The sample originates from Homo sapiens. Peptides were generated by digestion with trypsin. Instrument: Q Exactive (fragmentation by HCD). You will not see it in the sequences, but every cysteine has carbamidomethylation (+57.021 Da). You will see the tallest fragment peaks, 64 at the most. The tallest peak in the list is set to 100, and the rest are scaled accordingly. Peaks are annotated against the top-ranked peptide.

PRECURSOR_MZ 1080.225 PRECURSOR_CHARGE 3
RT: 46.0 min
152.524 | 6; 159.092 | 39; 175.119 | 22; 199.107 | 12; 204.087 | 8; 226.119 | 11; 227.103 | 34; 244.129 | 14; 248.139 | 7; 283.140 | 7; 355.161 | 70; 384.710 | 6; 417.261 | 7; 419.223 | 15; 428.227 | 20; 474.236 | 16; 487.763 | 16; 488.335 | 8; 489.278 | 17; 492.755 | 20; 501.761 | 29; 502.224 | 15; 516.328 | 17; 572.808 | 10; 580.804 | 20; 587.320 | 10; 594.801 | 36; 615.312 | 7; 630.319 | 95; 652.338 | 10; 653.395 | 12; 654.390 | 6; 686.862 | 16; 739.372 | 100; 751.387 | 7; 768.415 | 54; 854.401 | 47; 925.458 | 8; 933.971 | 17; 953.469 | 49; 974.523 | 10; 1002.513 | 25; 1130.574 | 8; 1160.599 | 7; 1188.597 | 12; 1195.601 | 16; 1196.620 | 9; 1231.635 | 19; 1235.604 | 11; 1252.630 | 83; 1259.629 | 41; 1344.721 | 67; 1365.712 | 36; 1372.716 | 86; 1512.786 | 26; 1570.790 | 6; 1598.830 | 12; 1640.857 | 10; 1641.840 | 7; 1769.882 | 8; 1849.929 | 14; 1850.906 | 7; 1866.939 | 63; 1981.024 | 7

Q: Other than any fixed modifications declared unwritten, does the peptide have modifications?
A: None.

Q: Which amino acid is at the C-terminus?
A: Residue: arginine (R).

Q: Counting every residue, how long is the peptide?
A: The peptide is 28 residues long.

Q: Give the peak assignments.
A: 739.372 -> y(7); 630.319 -> b(10)++; 1372.716 -> b(11); 1252.630 -> y(12); 355.161 -> PEQ internal; 1344.721 -> a(11); 1866.939 -> y(17); 768.415 -> b(6); 953.469 -> y(9); 854.401 -> y(8); 1259.629 -> b(10); 159.092 -> imm W; 1365.712 -> y(13); 594.801 -> b(9)++; 227.103 -> PE internal; 501.761 -> b(8)++; 1512.786 -> y(14); 1002.513 -> b(8); 175.119 -> y(1); 492.755 -> b(8)-H2O++; 428.227 -> b(7)++; 1231.635 -> a(10); 933.971 -> y(17)++; 516.328 -> b(4); 489.278 -> y(5); 1195.601 -> y(11); 686.862 -> b(11)++; 419.223 -> b(7)-H2O++; 199.107 -> PE-CO internal; 1188.597 -> b(9); 1235.604 -> y(12)-NH3; 974.523 -> a(8); 652.338 -> y(6); 1769.882 -> y(16); 488.335 -> a(4); 925.458 -> y(17)-NH3++; 751.387 -> b(6)-NH3; 615.312 -> PEQFL internal; 1160.599 -> a(9); 417.261 -> b(3); 384.710 -> b(6)++

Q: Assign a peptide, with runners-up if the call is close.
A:
* RFLVHDSFWALPEQFLGNKVDSYGGSLR (99%)